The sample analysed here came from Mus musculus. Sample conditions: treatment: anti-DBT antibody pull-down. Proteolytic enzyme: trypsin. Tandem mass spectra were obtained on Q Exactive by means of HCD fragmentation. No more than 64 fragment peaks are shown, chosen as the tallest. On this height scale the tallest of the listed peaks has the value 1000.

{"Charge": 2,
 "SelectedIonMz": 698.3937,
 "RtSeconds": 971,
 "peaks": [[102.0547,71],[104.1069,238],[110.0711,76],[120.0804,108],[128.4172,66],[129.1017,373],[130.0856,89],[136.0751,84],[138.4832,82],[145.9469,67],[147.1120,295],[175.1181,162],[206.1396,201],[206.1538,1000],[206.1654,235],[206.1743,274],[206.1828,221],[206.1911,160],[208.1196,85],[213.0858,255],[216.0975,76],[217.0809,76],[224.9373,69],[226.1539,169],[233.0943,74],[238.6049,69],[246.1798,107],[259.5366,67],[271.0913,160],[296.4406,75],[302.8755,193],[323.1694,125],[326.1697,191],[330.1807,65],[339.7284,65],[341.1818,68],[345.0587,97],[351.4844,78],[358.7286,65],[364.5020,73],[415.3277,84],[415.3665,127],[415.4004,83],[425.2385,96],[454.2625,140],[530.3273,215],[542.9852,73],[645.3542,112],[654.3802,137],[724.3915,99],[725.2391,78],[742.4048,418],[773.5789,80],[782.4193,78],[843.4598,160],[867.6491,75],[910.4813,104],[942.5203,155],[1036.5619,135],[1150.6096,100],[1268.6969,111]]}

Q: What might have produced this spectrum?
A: KPDIVTPN(deam)GLNVK [very strong]

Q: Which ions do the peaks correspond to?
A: y1-H2O at 129.1017 | y1-NH3 at 130.0856 | y1 at 147.1120 | b2 at 226.1539 | y2 at 246.1798 | b3-H2O at 323.1694 | internal-PDI at 326.1697 | b3 at 341.1818 | internal-PDIV at 425.2385 | b4 at 454.2625 | y5 at 530.3273 | y6 at 645.3542 | b6 at 654.3802 | y7 at 742.4048 | y8 at 843.4598 | y9 at 942.5203 | b10 at 1036.5619 | b11 at 1150.6096

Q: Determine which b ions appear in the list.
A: b2, b3, b4, b6, b10 and b11.